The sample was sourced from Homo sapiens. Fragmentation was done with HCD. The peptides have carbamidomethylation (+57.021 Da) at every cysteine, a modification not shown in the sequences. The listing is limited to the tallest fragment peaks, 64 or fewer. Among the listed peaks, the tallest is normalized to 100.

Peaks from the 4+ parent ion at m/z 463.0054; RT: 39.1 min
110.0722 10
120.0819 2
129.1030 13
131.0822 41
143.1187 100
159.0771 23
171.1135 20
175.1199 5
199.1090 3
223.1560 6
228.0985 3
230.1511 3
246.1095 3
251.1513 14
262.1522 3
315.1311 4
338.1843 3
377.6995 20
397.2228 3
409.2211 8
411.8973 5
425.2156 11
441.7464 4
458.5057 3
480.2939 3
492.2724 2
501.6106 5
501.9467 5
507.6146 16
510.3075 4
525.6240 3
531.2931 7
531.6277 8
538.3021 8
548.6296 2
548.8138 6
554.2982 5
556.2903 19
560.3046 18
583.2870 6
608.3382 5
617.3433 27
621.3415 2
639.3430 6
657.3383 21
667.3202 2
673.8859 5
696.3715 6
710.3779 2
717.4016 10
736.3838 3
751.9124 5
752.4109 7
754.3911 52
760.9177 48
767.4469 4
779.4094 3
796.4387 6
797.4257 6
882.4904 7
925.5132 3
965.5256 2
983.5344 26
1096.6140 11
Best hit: GISASSLHLTKPTFFSR [99%]
Modifications: none | Precursor mass error: +1.7 ppm | Explained intensity: 87% | From protein: 2-oxoglutarate and iron-dependent oxygenase domain-containing protein 3 (OGFOD3, Q6PK18) | Organism: Homo sapiens | Residues whose order the peaks leave open: G1-I2
Fragment matches:
110.0722 10 imm. H
120.0819 2 imm. F
129.1030 13 ?
131.0822 41 int. SA-CO
143.1187 100 a2
159.0771 23 int. SA
171.1135 20 b2
175.1199 5 y1
199.1090 3 int. PT
223.1560 6 int. LH-CO
228.0985 3 int. SAS-H2O
230.1511 3 a3
246.1095 3 int. SAS
251.1513 14 int. LH
262.1522 3 y2
315.1311 4 ?
338.1843 3 int. SLH
377.6995 20 y6^2
397.2228 3 ?
409.2211 8 y3
411.8973 5 y10^3
425.2156 11 int. SSLH
441.7464 4 y7^2
458.5057 3 precursor-H2O^4
480.2939 3 int. HLTK
492.2724 2 y8^2
501.6106 5 ?
501.9467 5 ?
507.6146 16 y13^3
510.3075 4 ?
525.6240 3 ?
531.2931 7 y14^3
531.6277 8 y14^3+i
538.3021 8 ?
548.6296 2 ?
548.8138 6 y9^2
554.2982 5 ?
556.2903 19 y4
560.3046 18 y15^3
583.2870 6 ?
608.3382 5 y10-H2O^2
617.3433 27 y10^2
621.3415 2 ?
639.3430 6 ?
657.3383 21 y5
667.3202 2 ?
673.8859 5 y11^2
696.3715 6 ?
710.3779 2 ?
717.4016 10 y12^2
736.3838 3 y6-H2O
751.9124 5 y13-H2O^2
752.4109 7 y13-NH3^2
754.3911 52 y6
760.9177 48 y13^2
767.4469 4 ?
779.4094 3 ?
796.4387 6 y14^2
797.4257 6 ?
882.4904 7 y7
925.5132 3 ?
965.5256 2 y8-H2O
983.5344 26 y8
1096.6140 11 y9